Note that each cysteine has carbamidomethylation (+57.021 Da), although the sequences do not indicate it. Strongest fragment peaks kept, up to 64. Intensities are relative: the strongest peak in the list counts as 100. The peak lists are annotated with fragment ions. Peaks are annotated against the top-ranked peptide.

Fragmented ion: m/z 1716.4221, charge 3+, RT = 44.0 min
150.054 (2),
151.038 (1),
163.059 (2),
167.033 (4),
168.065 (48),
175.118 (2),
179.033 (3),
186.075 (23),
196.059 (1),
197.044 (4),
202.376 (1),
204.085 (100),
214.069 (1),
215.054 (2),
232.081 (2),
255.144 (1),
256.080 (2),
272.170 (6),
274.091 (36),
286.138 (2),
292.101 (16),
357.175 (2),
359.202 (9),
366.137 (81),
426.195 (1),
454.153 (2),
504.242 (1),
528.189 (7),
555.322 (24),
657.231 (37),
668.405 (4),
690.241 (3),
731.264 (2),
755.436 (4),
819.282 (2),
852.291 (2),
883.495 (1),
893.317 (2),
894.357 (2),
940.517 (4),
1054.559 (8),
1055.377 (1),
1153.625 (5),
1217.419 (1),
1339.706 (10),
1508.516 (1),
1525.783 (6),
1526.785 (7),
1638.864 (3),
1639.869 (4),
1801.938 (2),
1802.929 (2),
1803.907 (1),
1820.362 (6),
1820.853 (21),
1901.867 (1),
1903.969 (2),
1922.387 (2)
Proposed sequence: unidentified
Precursor neutral mass: 5146.244 Da

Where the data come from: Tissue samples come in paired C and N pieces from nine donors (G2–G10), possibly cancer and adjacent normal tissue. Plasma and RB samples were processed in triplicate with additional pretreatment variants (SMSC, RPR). Enzymatic digestion was performed using trypsin. Fragmentation = HCD.